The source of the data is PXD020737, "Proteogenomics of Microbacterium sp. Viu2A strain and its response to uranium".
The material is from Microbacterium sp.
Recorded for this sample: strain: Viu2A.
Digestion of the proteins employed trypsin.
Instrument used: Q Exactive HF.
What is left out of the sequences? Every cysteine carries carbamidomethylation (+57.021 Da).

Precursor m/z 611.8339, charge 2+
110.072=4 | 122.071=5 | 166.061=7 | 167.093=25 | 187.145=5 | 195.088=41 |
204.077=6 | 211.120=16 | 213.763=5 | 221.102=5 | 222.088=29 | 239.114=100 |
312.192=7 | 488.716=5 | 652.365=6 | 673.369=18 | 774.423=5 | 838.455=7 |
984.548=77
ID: THPLTPTAAWK
Certainty: 90%
Elemental formula: C57H87N15O15
Theoretical neutral mass: 1221.6506 Da
Error: +2.2 ppm
Bond coverage: 3 of 10
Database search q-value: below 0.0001
Protein: Carbonic anhydrase (NMQ05_12100, A0ACD4B2T9)
Residues: 2-12
Precursor neutral mass: 1221.653 Da
Annotation:
239.114 → b2
984.548 → y9
673.369 → y6
211.120 → a2
312.192 → int(PLT)
221.102 → b2-H2O
774.423 → y7
110.072 → immonium H